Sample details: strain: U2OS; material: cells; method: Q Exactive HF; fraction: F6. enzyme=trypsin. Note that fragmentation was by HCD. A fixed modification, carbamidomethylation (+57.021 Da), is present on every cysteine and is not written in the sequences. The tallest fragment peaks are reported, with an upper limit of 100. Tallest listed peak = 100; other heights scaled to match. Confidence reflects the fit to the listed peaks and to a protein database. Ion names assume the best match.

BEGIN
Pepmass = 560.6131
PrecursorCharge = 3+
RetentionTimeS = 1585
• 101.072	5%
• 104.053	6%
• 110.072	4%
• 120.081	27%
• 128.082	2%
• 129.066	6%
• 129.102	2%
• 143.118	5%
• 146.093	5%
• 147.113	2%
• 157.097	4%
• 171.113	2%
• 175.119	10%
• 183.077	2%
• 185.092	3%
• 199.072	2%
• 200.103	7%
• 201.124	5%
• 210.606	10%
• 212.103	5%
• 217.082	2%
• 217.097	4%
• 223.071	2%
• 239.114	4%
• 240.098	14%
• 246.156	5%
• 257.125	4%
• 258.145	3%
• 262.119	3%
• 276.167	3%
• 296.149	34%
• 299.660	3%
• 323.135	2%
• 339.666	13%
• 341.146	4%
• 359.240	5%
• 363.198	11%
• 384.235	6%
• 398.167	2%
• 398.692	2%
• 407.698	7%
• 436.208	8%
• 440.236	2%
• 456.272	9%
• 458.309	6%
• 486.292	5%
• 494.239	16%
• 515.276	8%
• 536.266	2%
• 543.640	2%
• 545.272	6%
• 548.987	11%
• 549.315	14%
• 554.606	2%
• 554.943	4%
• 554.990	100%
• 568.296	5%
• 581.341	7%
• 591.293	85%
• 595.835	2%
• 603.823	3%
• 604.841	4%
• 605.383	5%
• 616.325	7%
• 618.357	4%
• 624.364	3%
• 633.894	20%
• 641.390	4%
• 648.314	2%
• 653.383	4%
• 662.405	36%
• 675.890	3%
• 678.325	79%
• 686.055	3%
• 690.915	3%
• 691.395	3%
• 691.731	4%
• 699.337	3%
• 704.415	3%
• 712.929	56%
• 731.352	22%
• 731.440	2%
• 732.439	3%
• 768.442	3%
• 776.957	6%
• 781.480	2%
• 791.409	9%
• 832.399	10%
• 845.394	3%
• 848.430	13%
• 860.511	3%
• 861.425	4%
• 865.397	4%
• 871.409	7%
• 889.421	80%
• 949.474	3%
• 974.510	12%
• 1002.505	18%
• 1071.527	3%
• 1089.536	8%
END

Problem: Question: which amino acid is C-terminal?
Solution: Arginine [R].

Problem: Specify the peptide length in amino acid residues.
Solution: Residues: 15.

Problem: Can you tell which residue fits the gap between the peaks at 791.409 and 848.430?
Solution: Measured gap 57.021 versus residue mass 57.021: a match to glycine (G).

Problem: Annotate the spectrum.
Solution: y1 +R 175.12 | y2 +T 276.17 | y3 +S 363.20 | y4 +M 494.24 | y5 +P 591.29 | y5++ 296.15 | y6 +S 678.33 | y6++ 339.67 | y7 +I 791.41 | y8 +G 848.43 | y9 +T 949.47 | b3 +RIN 384.24 | b4 +M 515.28 | b4++ 258.15 | b5 +T 616.33 | b6 +D 731.35 | b7 +T 832.40 | b8 +G 889.42 | b9 +I 1002.51 | b10 +S 1089.54 | b10++ 545.27 | b5-H2O++ 299.66 | b7-H2O++ 407.70 | b8-H2O 871.41 | b8-H2O++ 436.21 | b10-H2O 1071.53 | b10-H2O++ 536.27 | a8 861.43 | a9 974.51 | precursor-H2O+++ 554.61 | GI-CO internal 143.12 | SP-CO internal 157.10 | GI internal 171.11 | SP internal 185.09 | TD-H2O internal 199.07 | IS internal 201.12 | TD internal 217.08 | immonium M 104.05 | precursor-H2O+++ iso1 554.94

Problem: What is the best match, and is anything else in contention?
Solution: RINMTDTGISPMSTR
Certainty: 99%
Another precursor seems to contribute: RFSWSSNLMQHQR/3 at m/z 559.61, with y3 440.24 | y4 568.30 | y5 699.34 | b7 865.40